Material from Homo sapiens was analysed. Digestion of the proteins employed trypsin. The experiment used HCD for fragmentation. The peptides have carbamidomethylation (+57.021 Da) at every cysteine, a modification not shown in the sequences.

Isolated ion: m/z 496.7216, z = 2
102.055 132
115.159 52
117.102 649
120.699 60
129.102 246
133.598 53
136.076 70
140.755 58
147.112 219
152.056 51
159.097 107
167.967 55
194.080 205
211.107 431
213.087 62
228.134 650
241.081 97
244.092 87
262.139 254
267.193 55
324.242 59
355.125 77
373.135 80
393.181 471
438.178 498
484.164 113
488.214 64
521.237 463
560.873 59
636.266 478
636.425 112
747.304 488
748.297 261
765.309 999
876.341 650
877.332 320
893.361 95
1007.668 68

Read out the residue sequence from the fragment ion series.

The precursor m/z of 496.7216 at charge 2+ translates to a neutral mass of 991.429 Da.

y ions in order from the C-terminus, measured from water plus a proton (19.018):
y1 147.112: +128.094 = K
y2 262.139: +115.027 = D
y3 393.181: +131.042 = M
y4 521.237: +128.056 = Q
y5 636.266: +115.029 = a mass that would fit D
y6 765.309: +129.043 = E
y7 893.361: +128.052 = Q
MH+ minus the last y ion: 99.07 = V

That gives VQE<gap 115.029>QMDK; these steps do not settle the rest.

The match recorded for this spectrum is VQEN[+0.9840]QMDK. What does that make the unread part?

115.029 = N[+0.9840] (calculated 115.027)
Peptide mass: 991.428 Da (calculated).

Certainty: 0.90
Not ruled out: VQENQ[+0.9840]MDK - 0.05
Assignments for the leading candidate: 102.055 immonium E, 129.102 y1-H2O, 147.112 y1, 211.107 b2-NH3, 228.134 b2, 244.092 internal N[+0.9840]Q, 262.139 y2, 355.125 internal QEN[+0.9840]-H2O, 373.135 internal QEN[+0.9840], 393.181 y3, 438.178 y7-H2O^2, 488.214 precursor-NH3^2, 521.237 y4, 636.266 y5, 747.304 y6-H2O, 765.309 y6, 876.341 y7-NH3, 893.361 y7